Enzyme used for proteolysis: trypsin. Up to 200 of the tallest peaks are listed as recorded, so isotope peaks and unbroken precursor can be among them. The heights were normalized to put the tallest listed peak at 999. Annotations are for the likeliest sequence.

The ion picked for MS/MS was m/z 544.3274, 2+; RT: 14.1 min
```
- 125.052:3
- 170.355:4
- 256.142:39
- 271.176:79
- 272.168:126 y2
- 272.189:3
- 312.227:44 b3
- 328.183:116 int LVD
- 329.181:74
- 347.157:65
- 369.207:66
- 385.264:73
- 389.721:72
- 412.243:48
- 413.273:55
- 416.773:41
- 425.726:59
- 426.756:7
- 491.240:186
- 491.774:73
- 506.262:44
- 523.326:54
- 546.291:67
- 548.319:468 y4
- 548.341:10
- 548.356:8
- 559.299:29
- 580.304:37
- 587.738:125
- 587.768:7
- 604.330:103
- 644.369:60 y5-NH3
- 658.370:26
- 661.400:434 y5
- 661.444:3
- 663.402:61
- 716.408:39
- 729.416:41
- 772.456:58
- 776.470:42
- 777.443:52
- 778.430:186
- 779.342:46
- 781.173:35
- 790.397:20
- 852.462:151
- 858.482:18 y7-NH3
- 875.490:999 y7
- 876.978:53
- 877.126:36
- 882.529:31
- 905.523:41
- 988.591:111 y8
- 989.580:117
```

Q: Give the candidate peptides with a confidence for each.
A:
#1 VLVDIYIPR - 99%

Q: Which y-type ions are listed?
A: y2, y4, y5, y7 and y8.

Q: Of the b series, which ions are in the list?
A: b3.

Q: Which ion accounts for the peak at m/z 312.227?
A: The signal at m/z 312.227 corresponds to b3, namely the first 3 residues (VLV), charge 1+.